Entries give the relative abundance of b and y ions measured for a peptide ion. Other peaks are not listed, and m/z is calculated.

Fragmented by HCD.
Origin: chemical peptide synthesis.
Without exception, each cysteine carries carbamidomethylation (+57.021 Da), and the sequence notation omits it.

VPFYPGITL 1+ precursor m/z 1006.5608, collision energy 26
x=197.13 y=4 b2
x=233.15 y=2 y2
x=344.20 y=9 b3
x=500.31 y=100 y5
x=507.26 y=23 b4
x=604.31 y=3 b5
x=661.33 y=5 b6
x=663.37 y=20 y6
x=774.42 y=34 b7
x=875.47 y=9 b8
x=907.49 y=11 y8

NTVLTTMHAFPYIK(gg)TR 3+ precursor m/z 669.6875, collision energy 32
x=175.12 y=12 y1
x=216.10 y=34 b2
x=315.17 y=15 b3
x=446.26 y=15 y6++
x=518.30 y=15 y3
x=623.84 y=16 y9++
x=631.39 y=16 y4
x=739.88 y=7 y11++
x=790.41 y=26 y12++
x=794.45 y=16 y5
x=846.95 y=44 y13++
x=891.50 y=100 y6
x=896.48 y=21 y14++
x=1038.57 y=50 y7
x=1109.61 y=44 y8
x=1246.67 y=20 y9

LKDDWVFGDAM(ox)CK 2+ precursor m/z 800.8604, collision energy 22
x=697.26 y=67 y6
x=757.39 y=67 b6
x=844.33 y=100 y7
x=943.40 y=33 y8
x=1359.53 y=33 y11

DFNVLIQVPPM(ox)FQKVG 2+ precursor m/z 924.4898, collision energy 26
x=263.10 y=5 b2
x=303.20 y=5 y3
x=377.15 y=27 b3
x=476.21 y=35 b4
x=589.30 y=30 b5
x=702.38 y=19 b6
x=822.42 y=5 y7
x=830.44 y=8 b7
x=919.47 y=100 y8
x=929.51 y=22 b8
x=1018.54 y=16 y9
x=1146.60 y=16 y10
x=1259.68 y=16 y11
x=1372.77 y=8 y12

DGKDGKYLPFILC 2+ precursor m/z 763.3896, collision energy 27
x=173.06 y=1 b2
x=179.05 y=90 y1
x=292.13 y=100 y2
x=301.15 y=6 b3
x=405.22 y=8 y3
x=416.18 y=9 b4
x=473.20 y=2 b5
x=487.75 y=2 b9++
x=552.29 y=4 y4
x=561.28 y=22 b10++
x=601.29 y=8 b6
x=617.83 y=78 b11++
x=649.34 y=43 y5
x=674.37 y=50 b12++
x=677.37 y=3 y11++
x=705.88 y=7 y12++
x=762.42 y=9 y6
x=764.36 y=6 b7
x=877.44 y=44 b8
x=974.49 y=2 b9
x=1110.60 y=3 y9
x=1121.56 y=12 b10
x=1225.63 y=6 y10
x=1234.65 y=41 b11
x=1347.73 y=15 b12

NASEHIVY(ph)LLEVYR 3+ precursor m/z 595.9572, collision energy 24
x=175.12 y=4 y1
x=186.09 y=18 b2
x=338.18 y=14 y2
x=340.19 y=11 y5++
x=437.25 y=32 y3
x=497.71 y=58 b8++
x=554.25 y=15 b9++
x=566.29 y=96 y4
x=567.78 y=4 y8++
x=610.79 y=4 b10++
x=679.38 y=40 y5
x=692.85 y=5 y10++
x=751.37 y=4 b7
x=792.46 y=13 y6
x=800.89 y=100 y12++
x=836.41 y=22 y13++
x=994.40 y=24 b8
x=1035.49 y=14 y7
x=1107.49 y=23 b9